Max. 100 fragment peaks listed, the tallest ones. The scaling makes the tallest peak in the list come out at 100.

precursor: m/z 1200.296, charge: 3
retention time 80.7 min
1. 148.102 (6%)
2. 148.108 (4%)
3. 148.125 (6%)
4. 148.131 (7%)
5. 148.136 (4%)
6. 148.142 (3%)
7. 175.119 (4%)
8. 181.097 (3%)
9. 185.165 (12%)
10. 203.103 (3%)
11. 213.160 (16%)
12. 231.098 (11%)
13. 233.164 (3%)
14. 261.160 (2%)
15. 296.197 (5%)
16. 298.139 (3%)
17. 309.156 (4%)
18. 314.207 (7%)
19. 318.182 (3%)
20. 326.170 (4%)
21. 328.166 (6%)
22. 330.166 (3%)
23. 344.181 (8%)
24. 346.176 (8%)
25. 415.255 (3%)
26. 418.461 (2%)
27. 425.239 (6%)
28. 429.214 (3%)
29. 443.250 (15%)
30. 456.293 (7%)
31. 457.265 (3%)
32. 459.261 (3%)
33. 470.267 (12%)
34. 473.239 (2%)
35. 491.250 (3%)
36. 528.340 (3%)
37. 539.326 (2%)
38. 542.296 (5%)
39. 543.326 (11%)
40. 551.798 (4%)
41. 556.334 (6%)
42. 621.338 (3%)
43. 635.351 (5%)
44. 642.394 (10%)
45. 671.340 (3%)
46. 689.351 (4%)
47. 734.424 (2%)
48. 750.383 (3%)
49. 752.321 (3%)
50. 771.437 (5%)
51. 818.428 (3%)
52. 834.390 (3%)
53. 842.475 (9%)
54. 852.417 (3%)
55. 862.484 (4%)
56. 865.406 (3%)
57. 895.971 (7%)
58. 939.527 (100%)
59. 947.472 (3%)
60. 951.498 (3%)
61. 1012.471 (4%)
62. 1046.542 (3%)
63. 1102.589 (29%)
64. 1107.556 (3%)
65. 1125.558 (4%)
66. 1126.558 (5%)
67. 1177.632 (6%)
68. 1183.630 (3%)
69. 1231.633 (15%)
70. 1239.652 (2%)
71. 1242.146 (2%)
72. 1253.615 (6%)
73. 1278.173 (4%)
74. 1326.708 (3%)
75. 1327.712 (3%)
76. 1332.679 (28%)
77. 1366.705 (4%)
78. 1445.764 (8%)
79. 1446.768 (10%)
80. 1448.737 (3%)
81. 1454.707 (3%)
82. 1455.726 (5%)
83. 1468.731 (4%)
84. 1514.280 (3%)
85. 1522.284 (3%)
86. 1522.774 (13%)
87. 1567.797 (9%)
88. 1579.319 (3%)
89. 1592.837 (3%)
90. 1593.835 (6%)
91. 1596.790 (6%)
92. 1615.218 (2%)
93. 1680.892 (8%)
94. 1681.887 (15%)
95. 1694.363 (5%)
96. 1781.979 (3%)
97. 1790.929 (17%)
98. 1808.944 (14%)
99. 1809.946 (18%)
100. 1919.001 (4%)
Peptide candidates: {"IVTEIFDEVAEAHLIQPTFITEYPAEVSPLAR": "99%"}
Chemical formula: C166H256N38O51 | Monoisotopic mass: 3597.8607 Da | Share of listed intensity explained: 73% | Bond coverage: 24 of 31 | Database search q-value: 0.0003 | Observed mass: 3597.866 Da | Order not shown by the fragments: I1-V2, A10-H13, P17-T18, P29-A31
Marked peaks: 175.119 y1, 185.165 a2, 203.103 int(TE-CO), 213.160 b2, 231.098 int(TE), 233.164 int(IF-CO), 261.160 int(IF), 296.197 b3-H2O, 298.139 int(PAE), 314.207 b3, 326.170 int(TEI-H2O), 328.166 int(PTF-H2O), 330.166 int(VTE), 344.181 int(TEI), 346.176 int(PTF), 415.255 a4, 425.239 b4-H2O, 443.250 b4, 456.293 y4, 459.261 int(PTFI), 470.267 y9 2+, 491.250 int(TEIF), 528.340 a5, 543.326 y5, 551.798 y10 2+, 556.334 b5, 642.394 y6, 689.351 int(PTFITE), 771.437 y7, 818.428 b7, 842.475 y8, 895.971 y16 2+, 939.527 y9, 947.472 b8, 1046.542 b9, 1102.589 y10, 1231.633 y11, 1326.708 y24 2+, 1332.679 y12, 1445.764 y13, 1446.768 y13 M+1, 1448.737 y26 2+, 1454.707 b13, 1522.284 y27 2+, 1567.797 b14, 1592.837 y14, 1680.892 b15, 1681.887 b15 M+1, 1790.929 y16, 1808.944 b16, 1809.946 b16 M+1, 1919.001 y17

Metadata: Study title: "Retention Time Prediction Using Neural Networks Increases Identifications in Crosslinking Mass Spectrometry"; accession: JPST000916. The sample originates from Escherichia coli. Sample details: material: Fanconi anaemia monoubiquitin ligase complex; extract: SCX fractionation; fraction: SCX 25 to 28. The protein sample was treated with trypsin for digestion. Mass spectrometer: Q Exactive.